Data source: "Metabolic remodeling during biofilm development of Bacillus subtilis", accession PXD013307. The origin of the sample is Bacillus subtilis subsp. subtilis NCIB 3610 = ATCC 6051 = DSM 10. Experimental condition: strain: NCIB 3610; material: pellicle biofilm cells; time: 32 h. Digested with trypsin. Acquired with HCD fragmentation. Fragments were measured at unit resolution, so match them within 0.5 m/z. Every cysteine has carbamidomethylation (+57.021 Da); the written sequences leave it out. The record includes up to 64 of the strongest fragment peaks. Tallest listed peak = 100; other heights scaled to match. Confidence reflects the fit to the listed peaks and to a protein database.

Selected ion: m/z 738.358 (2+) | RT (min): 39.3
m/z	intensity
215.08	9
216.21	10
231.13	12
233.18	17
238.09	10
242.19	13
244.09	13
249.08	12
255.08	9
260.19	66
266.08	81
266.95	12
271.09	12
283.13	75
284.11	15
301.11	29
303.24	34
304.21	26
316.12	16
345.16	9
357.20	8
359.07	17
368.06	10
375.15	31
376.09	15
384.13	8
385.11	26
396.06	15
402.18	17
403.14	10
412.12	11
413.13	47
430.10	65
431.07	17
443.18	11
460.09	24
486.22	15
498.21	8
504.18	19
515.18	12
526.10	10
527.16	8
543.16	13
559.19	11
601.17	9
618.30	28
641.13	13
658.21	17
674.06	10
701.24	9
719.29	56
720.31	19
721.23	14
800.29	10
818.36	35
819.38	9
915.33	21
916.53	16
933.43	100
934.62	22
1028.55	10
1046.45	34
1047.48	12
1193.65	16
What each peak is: {"y2 +LK": 260.19, "y3 +D": 375.15, "y4 +E": 504.18, "y5 +N": 618.30, "y6 +T": 719.29, "y7 +V": 818.36, "y8 +D": 933.43, "y9 +I": 1046.45, "y10 +F": 1193.65, "b3 +NGE[-18.0106]": 283.13, "b4 +F": 430.10, "b5 +I": 543.16, "b6 +D": 658.21, "y2-H2O": 242.19, "y3-H2O": 357.20, "y4-H2O": 486.22, "y6-H2O": 701.24, "b3-NH3": 266.08, "b4-H2O": 412.12, "b4-NH3": 413.13, "b5-NH3": 526.10, "b6-NH3": 641.13, "a3": 255.08, "a4": 402.18, "a5": 515.18, "b4 isotope": 431.07, "y6 isotope": 720.31, "y7 isotope": 819.38, "y8 isotope": 934.62, "y9 isotope": 1047.48}
Best hit: NGE[-18.0106]FIDVTNEDLK
Chance of being right: 0.85
Formula: C64H98N16O24
Explained intensity: 64%
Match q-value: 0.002
Protein: Alkyl hydroperoxide reductase C (ahpC, P80239)
Precursor neutral mass: 1474.701 Da